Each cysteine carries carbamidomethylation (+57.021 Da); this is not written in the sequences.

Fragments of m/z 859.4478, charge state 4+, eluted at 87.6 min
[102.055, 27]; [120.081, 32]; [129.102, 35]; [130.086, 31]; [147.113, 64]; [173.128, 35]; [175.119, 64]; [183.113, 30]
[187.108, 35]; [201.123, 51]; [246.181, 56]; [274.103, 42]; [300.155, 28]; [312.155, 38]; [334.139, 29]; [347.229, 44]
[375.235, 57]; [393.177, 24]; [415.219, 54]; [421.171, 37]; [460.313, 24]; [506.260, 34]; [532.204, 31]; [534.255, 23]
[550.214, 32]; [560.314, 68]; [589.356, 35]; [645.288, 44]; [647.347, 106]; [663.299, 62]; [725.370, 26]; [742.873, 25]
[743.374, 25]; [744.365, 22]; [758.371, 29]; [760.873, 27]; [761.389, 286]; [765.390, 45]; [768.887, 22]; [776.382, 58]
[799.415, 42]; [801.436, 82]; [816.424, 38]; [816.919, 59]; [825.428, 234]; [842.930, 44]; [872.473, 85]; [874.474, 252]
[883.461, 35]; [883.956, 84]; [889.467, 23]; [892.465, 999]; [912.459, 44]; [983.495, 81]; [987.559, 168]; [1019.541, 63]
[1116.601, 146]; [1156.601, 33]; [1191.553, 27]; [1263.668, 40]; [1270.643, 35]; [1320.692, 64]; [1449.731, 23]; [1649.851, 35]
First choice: SGVSEIRHTADRWRVSLDVNHFAPDELTVK (99%)
Formula: C150H236N46O47
Calculated mass: 3433.7491 Da
Error: +3.8 ppm
Intensity explained: 48%
Cleavages seen: 15 of 29
Protein match: Heat shock protein beta-1 (HSPB1, P04792)
Stretches of unproven order: S1-W13, D18-V19, P24-D25
Annotation: 102.055 = E immonium; 120.081 = F immonium; 129.102 = y1-H2O; 130.086 = y1-NH3; 147.113 = y1; 173.128 = internal-SL-CO; 183.113 = internal-SL-H2O; 187.108 = internal-VS; 201.123 = internal-SL; 246.181 = y2; 347.229 = y3; 415.219 = internal-VSLD; 460.313 = y4; 589.356 = y5; 647.347 = y17^3+; 742.873 = y13^2+; 743.374 = y13^2+ M+1; 799.415 = y14^2+; 801.436 = y7; 842.930 = y15^2+; 872.473 = y8; 883.461 = y16-H2O^2+; 883.956 = y16-NH3^2+; 892.465 = y16^2+; 1019.541 = y9; 1156.601 = y10; 1270.643 = y11

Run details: The origin of the sample is Homo sapiens. Experimental condition: material: saliva; clinical group: healthy; fraction: 8. For these spectra the fragmentation method was HCD.